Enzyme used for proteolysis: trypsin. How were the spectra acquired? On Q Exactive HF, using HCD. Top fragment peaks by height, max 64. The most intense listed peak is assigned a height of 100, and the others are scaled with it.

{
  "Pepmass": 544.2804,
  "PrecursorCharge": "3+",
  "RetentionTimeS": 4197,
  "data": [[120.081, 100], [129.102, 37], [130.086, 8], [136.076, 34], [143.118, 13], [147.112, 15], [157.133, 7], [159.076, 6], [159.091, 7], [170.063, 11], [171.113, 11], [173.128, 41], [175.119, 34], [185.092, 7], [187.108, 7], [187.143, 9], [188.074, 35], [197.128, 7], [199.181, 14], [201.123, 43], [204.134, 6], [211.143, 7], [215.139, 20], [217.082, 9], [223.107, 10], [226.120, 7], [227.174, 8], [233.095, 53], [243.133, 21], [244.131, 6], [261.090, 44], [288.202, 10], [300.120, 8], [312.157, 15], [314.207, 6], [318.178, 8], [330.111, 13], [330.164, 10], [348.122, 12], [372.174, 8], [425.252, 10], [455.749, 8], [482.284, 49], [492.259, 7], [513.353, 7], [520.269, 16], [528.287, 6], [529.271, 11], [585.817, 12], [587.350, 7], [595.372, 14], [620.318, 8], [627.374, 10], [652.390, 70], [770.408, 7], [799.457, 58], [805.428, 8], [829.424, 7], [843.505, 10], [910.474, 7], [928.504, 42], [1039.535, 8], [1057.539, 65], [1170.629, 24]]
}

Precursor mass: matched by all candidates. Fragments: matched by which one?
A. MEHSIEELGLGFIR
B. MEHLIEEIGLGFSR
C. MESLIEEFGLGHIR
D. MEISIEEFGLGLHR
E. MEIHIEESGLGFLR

Candidate C, MESLIEEFGLGHIR. Matched fragment ions of the b and y series: 3 for A, 2 for B, 13 for C, 11 for D and 3 for E.

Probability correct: 0.99
Interpreted peaks: immonium F (120.08), y6 (652.39), y9 (1057.54), y7 (799.46), a2 (233.10), y4 (482.28), b2 (261.09), int. SL (201.12), y8 (928.50), int. SL-CO (173.13), y1 (175.12), y10 (1170.63), int. IE (243.13), int. IE-CO (215.14), y9-H2O²⁺ (520.27), int. ESL-H2O (312.16), int. LI-CO (199.18), y5 (595.37), int. GL-CO (143.12), b3-H2O (330.11), b3 (348.12), y10²⁺ (585.82), y9²⁺ (529.27), int. GL (171.11), int. ESL (330.16), y2 (288.20), int. ES (217.08), int. IEE (372.17), int. LI (227.17), y8-H2O²⁺ (455.75), y9-H2O (1039.54), int. SLI (314.21)